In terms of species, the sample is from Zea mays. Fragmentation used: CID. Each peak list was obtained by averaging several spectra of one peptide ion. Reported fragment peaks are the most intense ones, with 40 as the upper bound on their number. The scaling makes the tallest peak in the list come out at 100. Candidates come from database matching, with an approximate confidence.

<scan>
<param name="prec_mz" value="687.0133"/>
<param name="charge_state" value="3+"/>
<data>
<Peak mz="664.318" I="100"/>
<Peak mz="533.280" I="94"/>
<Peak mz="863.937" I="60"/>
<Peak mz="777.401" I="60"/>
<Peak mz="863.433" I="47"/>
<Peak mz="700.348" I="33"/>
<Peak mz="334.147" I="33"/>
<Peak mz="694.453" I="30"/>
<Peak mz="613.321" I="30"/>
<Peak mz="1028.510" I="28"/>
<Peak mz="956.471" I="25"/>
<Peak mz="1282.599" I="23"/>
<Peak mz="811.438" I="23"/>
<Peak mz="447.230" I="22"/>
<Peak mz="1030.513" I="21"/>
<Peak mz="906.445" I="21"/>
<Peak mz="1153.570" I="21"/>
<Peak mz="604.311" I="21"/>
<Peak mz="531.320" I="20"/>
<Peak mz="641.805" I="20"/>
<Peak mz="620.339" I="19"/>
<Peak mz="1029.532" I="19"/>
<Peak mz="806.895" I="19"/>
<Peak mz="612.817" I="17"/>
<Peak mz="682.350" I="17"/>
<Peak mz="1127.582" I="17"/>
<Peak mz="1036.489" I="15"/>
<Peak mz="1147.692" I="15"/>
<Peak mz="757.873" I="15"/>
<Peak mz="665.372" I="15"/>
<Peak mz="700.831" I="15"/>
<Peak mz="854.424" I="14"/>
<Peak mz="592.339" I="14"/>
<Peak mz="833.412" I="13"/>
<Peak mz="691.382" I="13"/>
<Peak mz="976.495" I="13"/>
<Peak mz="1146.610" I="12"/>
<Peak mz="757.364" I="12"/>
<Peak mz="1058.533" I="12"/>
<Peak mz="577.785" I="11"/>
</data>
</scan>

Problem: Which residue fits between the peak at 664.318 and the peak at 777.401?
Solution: Difference 113.083, in line with leucine or isoleucine (L/I) (residue mass 113.084).

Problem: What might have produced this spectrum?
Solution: FWLVNHGVAEELMGGMLR [near certain]

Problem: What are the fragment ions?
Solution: 533.280 (y5), 664.318 (y6), 777.401 (y7), 906.445 (y8), 700.348 (y13^2), 757.364 (y14^2), 806.895 (y15^2), 863.433 (y16^2), 956.471 (y17^2), 334.147 (b2), 447.230 (b3), 854.424 (b7), 1153.570 (b10), 1282.599 (b11), 641.805 (b11^2), 757.873 (y14^2 M+1), 863.937 (y16^2 M+1)

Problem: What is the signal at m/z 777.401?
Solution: m/z 777.401 corresponds to y7, i.e. the last 7 residues (LMGGMLR), charge 1+.

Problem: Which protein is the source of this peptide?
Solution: DIBOA-glucoside dioxygenase BX6 (BX6, Q84TC2), residues 99 to 116.

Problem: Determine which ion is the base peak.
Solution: The ion observed at m/z 664.318 is y6. It represents the last 6 residues (MGGMLR), charge 1+.

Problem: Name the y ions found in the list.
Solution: y5, y6, y7, y8, y13, y14, y15, y16 and y17.